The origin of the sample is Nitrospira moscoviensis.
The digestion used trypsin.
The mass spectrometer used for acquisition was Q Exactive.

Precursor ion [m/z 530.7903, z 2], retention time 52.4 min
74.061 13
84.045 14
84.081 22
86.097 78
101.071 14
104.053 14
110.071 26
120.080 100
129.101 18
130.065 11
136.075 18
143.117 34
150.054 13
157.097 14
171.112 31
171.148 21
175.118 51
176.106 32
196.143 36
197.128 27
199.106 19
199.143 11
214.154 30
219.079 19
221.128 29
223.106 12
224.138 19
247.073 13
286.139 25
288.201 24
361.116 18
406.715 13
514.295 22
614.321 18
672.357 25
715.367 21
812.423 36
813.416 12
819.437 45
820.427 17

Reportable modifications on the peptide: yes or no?
Modifications to report: none.

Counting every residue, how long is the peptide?
Residues: 9.

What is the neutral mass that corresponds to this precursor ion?
By the relation M = (m/z − 1.00728) × 2, M is 1059.566 Da.

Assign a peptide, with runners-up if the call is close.
QIFSAPELR (99%)

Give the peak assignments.
175.12	y1
288.20	y2
514.30	y4
672.36	y6
819.44	y7
224.14	b2-H2O
101.07	a1
214.15	a2
84.05	immonium E-H2O
86.10	immonium L/I
120.08	immonium F

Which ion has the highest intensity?
It is immonium F at m/z 120.080: the immonium ion of phenylalanine.

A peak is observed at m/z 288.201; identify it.
The signal at m/z 288.201 corresponds to y2, namely the last 2 residues (LR), charge 1+.